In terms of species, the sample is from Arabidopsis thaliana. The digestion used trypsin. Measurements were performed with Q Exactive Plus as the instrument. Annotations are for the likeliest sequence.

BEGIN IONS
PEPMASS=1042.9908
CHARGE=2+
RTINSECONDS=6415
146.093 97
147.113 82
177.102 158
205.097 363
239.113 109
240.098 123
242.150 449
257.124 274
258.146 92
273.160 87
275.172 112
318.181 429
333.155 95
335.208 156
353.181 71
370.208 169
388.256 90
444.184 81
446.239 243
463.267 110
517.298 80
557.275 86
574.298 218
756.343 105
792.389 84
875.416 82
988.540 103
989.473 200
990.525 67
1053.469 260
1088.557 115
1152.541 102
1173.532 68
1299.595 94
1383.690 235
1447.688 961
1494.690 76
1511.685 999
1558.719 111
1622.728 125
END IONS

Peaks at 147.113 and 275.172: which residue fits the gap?
They sit 128.059 apart, and that matches glutamine (Q) (residue mass 128.059).

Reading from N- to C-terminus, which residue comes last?
K, lysine.

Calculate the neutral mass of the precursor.
It comes to 2083.967 Da, via (m/z − 1.00728) × 2.

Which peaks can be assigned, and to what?
- 147.113: y1
- 275.172: y2
- 388.256: y3
- 517.298: y4
- 792.389: y6
- 1053.469: y8
- 1152.541: y9
- 1299.595: y10
- 1511.685: y12
- 756.343: y12++
- 205.097: b2
- 318.181: b3
- 446.239: b4
- 574.298: b5
- 258.146: y2-NH3
- 989.473: y8-CH4SO
- 1447.688: y12-CH4SO
- 1622.728: y13-NH3
- 557.275: b5-NH3
- 177.102: a2
- 242.150: internal LQ
- 257.124: internal QQ
- 370.208: internal LQQ

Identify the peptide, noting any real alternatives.
GFLQQPDFVNM[+15.9949]M[+15.9949]QEIQK
Confidence: very strong, 99%

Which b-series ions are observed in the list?
b2, b3, b4 and b5.

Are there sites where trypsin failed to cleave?
No missed sites.

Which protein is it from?
Hsp70-Hsp90 organizing protein 1 (HOP1, Q9LNB6), residues 148 to 164; the same sequence is also encoded elsewhere (other genes: 1).

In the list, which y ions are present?
y1, y2, y3, y4, y6, y8, y9, y10 and y12.